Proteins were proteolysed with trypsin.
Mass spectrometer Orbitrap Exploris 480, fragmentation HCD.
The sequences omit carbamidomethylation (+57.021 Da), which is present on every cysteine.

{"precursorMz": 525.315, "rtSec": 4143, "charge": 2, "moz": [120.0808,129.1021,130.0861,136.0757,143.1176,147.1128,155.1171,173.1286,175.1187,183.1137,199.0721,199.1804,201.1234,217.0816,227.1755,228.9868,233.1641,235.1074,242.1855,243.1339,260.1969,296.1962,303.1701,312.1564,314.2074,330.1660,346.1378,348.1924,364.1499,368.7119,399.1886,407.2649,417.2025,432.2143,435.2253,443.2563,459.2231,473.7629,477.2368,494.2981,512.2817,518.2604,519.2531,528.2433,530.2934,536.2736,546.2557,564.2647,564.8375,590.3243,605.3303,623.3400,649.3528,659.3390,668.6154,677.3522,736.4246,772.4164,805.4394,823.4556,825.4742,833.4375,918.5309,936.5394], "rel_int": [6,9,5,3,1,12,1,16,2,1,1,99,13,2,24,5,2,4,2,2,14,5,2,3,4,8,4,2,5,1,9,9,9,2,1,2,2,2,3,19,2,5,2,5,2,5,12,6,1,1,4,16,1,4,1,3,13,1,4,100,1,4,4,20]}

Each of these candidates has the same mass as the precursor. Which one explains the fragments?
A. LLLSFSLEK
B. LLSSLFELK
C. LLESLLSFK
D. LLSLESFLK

D; LLSLESFLK.

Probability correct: 99%
Fragment annotation:
| m/z | ion |
|---|---|
| 147.11 | y(1) +K |
| 260.20 | y(2) +L |
| 407.26 | y(3) +F |
| 494.30 | y(4) +S |
| 623.34 | y(5) +E |
| 736.42 | y(6) +L |
| 368.71 | y(6)++ |
| 823.46 | y(7) +S |
| 936.54 | y(8) +L |
| 227.18 | b(2) +LL |
| 314.21 | b(3) +S |
| 129.10 | y(1)-H2O |
| 130.09 | y(1)-NH3 |
| 242.19 | y(2)-H2O |
| 605.33 | y(5)-H2O |
| 303.17 | y(5)-H2O++ |
| 805.44 | y(7)-H2O |
| 918.53 | y(8)-H2O |
| 296.20 | b(3)-H2O |
| 772.42 | b(7)-H2O |
| 199.18 | a(2) |
| 173.13 | LS-CO internal |
| 183.11 | LS-H2O internal |
| 199.07 | ES-H2O internal |
| 201.12 | LS internal |
| 217.08 | ES internal |
| 235.11 | SF internal |
| 243.13 | LE internal |
| 312.16 | SLE-H2O internal |
| 330.17 | SLE internal |
| 346.14 | ESF-H2O internal |
| 348.19 | SFL internal |
| 364.15 | ESF internal |
| 477.24 | LESF internal |
| 120.08 | imm F |